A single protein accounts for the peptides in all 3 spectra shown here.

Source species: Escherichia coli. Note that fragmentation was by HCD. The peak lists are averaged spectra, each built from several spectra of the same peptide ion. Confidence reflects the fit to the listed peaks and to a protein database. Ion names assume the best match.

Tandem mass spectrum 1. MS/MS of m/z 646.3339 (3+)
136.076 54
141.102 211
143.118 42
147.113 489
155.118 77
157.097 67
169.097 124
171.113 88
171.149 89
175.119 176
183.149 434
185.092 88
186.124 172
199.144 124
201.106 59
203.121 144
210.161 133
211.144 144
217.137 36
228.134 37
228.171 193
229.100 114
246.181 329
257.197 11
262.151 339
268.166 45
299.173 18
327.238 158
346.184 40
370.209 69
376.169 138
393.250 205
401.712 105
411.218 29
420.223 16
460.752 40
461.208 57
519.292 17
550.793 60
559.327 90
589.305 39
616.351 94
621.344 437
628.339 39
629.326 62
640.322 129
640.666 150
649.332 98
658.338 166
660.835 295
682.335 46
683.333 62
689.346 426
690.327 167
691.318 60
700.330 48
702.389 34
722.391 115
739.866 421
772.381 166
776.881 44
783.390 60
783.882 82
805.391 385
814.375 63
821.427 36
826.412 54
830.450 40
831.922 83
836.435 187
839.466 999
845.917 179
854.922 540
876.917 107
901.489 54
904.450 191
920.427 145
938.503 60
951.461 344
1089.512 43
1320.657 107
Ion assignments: 147.113 -> y1 | 246.181 -> y2 | 393.250 -> y3 | 621.344 -> y5 | 722.391 -> y6 | 836.435 -> y7 | 951.461 -> y8 | 228.171 -> b2 | 327.238 -> b3 | 559.327 -> b5 | 616.351 -> b6 | 210.161 -> b2-H2O | 211.144 -> b2-NH3 | 155.118 -> b3-H2O(2+) | 376.169 -> int. PMF
Leading candidate: KVVMTGPSK(cm)DNTPMFVK
Match confidence: high, 99%
Competing matches: nothing close

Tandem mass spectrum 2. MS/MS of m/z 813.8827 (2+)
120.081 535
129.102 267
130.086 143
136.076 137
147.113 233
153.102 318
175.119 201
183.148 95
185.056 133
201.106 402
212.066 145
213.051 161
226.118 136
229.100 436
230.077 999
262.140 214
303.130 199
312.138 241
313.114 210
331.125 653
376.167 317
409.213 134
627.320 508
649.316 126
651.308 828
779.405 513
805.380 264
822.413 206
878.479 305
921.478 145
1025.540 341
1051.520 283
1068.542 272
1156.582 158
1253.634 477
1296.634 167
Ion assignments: 147.113 -> y1 | 262.140 -> y2 | 409.213 -> y3 | 651.308 -> y6 | 779.405 -> y7 | 878.479 -> y8 | 1025.540 -> y9 | 1156.582 -> y10 | 1253.634 -> y11 | 627.320 -> y11(2+) | 230.077 -> b2 | 129.102 -> y1-H2O | 130.086 -> y1-NH3 | 212.066 -> b2-H2O | 213.051 -> b2-NH3 | 201.106 -> int. PM-CO | 229.100 -> int. PM | 376.167 -> int. PMF | 120.081 -> Imm-F
Leading candidate: DNT(carb)PMFVKGANFDK
Match confidence: high, 99%
Competing matches: nothing close

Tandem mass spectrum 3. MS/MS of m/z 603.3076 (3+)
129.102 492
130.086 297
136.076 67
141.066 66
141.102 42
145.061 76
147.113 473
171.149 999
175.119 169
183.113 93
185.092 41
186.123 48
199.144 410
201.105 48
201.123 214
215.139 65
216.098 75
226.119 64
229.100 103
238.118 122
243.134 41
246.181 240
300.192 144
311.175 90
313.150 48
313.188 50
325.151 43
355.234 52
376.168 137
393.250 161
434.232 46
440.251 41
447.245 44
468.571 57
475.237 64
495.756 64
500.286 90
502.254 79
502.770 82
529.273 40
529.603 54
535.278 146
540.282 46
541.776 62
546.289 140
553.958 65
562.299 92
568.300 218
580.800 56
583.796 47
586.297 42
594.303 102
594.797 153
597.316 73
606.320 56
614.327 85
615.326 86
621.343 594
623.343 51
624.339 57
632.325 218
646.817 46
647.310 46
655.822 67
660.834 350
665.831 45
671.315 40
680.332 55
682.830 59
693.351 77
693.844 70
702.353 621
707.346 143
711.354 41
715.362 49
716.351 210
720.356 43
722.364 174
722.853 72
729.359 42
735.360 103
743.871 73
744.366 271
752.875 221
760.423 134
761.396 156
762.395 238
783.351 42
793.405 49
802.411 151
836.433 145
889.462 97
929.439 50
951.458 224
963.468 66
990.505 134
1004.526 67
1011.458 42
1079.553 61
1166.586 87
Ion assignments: 147.113 -> y1 | 246.181 -> y2 | 393.250 -> y3 | 621.343 -> y5 | 311.175 -> y5(2+) | 836.433 -> y7 | 951.458 -> y8 | 1079.553 -> y9 | 540.282 -> y9(2+) | 1166.586 -> y10 | 583.796 -> y10(2+) | 632.325 -> y11(2+) | 660.834 -> y12(2+) | 711.354 -> y13(2+) | 199.144 -> b2 | 729.359 -> b7 | 129.102 -> y1-H2O | 130.086 -> y1-NH3 | 702.353 -> y13-H2O(2+) | 171.149 -> a2 | 185.092 -> int. PS | 201.105 -> int. PM-CO | 216.098 -> int. NT | 229.100 -> int. PM | 313.150 -> int. NTP | 313.188 -> int. PSK | 376.168 -> int. PMF | 475.237 -> int. PMFV
Leading candidate: VVM(cam)TGPSKDNTPMFVK
Match confidence: fairly high, 95%
Competing matches: nothing close

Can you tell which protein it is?
Glyceraldehyde-3-phosphate dehydrogenase A (gapA, P0A9B2).

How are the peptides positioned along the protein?
KVVMTGPSKDNTPMFVK (116-132), VVMTGPSKDNTPMFVK (117-132), DNTPMFVKGANFDK (125-138).

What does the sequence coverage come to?
The peptides include 23 of the 331 residues of the protein (7%).